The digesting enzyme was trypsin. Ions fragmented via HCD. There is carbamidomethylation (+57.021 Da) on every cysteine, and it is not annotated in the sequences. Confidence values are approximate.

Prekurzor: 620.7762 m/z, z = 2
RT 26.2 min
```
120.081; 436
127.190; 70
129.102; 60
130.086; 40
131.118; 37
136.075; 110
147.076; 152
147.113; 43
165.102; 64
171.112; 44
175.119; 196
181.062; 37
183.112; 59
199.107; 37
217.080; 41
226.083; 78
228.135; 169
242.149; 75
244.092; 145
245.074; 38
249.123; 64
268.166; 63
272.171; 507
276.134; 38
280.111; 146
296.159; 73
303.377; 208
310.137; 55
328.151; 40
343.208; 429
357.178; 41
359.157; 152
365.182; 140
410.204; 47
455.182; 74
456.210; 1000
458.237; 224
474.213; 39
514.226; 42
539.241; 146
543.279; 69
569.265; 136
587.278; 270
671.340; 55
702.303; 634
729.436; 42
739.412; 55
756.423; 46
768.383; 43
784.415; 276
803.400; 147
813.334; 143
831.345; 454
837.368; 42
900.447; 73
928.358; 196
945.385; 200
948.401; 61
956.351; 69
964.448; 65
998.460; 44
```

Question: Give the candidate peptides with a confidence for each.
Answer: [Gln->pyro-Glu]-QALNEDEDAPR (confident)

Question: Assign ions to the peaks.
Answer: [(175.12, "y1"), (217.08, "int ED-CO"), (226.08, "int NE-H2O"), (228.14, "int LN"), (244.09, "int NE"), (245.07, "int ED"), (268.17, "a3"), (272.17, "y2"), (296.16, "b3"), (343.21, "y3"), (357.18, "int LNE"), (410.20, "b4"), (458.24, "y4"), (539.24, "b5"), (569.27, "y5-H2O"), (587.28, "y5"), (702.30, "y6"), (813.33, "y7-H2O"), (831.35, "y7"), (928.36, "y8-NH3"), (945.39, "y8")]

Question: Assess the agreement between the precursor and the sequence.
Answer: Referenced to the computed m/z of 620.7757, the error is +0.9 ppm.

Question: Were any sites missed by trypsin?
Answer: No site was missed.

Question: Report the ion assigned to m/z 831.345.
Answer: Peak at m/z 831.345, assigned y7: the last 7 residues (EDEDAPR), charge 1+.

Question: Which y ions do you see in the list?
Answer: y1, y2, y3, y4, y5, y6, y7 and y8.